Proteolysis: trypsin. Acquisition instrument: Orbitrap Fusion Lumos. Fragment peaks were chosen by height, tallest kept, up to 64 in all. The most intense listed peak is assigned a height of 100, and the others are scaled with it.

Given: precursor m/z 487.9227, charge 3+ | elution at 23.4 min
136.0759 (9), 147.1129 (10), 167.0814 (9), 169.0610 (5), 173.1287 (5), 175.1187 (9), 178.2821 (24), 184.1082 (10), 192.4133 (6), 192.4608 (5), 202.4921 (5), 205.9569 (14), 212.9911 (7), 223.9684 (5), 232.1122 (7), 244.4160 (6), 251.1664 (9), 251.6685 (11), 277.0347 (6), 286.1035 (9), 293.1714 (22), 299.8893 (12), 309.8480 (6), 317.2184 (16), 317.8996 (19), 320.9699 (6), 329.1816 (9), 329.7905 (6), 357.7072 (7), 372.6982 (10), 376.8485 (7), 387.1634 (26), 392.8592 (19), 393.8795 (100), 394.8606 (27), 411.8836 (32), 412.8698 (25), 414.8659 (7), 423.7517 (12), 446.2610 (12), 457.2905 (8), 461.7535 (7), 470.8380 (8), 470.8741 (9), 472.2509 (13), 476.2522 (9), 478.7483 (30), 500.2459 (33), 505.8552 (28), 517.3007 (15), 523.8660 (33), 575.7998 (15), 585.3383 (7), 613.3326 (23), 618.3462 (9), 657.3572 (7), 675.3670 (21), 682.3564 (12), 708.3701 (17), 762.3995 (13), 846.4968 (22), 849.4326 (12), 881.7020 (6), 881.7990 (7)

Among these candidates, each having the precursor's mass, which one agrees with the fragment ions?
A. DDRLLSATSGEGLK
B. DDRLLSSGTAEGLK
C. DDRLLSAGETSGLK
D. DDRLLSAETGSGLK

Which one? B, DDRLLSSGTAEGLK. b and y ion matches: 8 for A, 11 for B, 7 for C and 7 for D.

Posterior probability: 99%
Fragment ions: {"147.1129": "y1+", "317.2184": "y3+", "329.1816": "y7-H2O++", "372.6982": "y8-H2O++", "387.1634": "b3+", "446.2610": "y4+", "472.2509": "a4+", "500.2459": "b4+", "517.3007": "y5+", "585.3383": "a5+", "613.3326": "b5+", "618.3462": "y6+", "657.3572": "y7-H2O+", "675.3670": "y7+", "682.3564": "b6-H2O+", "762.3995": "y8+", "849.4326": "y9+"}